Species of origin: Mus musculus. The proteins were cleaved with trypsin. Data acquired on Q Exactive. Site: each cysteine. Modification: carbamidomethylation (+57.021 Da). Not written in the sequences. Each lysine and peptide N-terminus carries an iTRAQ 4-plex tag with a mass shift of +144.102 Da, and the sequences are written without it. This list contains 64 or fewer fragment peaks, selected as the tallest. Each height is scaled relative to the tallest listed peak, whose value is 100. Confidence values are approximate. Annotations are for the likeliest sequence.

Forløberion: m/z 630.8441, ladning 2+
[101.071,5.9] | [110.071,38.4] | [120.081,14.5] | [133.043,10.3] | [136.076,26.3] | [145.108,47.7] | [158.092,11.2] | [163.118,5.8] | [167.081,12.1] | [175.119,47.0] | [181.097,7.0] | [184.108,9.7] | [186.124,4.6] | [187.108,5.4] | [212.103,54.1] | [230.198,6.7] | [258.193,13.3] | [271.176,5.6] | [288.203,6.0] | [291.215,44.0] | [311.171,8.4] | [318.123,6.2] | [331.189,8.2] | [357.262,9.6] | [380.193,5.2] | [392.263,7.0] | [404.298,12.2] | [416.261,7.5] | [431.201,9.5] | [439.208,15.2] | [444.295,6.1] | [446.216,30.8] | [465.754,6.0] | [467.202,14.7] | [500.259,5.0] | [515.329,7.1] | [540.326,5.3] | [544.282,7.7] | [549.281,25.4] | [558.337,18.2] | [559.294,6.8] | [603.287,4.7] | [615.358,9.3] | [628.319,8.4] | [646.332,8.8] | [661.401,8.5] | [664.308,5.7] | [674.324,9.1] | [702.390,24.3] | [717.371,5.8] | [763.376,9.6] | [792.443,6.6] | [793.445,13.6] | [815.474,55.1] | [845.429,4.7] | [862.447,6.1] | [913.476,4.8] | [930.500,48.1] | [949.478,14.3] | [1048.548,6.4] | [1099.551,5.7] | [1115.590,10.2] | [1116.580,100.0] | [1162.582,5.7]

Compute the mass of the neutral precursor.
1259.674 Da = 2 × (m/z − 1.00728).

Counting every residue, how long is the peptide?
Residue count: 9.

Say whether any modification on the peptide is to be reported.
No, none.

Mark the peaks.
mz,ion
175.119,y1 +R
288.203,y2 +I
416.261,y3 +Q
615.358,y5 +AQ
702.390,y6 +S
815.474,y7 +L
930.500,y8 +D
465.754,y8 2+
331.189,b1 +W
446.216,b2 +D
646.332,b4 +LS
717.371,b5 +A
845.429,b6 +Q
158.092,y1-NH3
271.176,y2-NH3
913.476,y8-NH3
628.319,b4-H2O
101.071,imm Q
145.108,whole tag

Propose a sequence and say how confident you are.
WDLSAQQIR
How sure: 0.99

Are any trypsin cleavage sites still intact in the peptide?
No, none.

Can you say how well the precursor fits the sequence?
A theoretical m/z of 630.8445 puts the error at -0.6 ppm.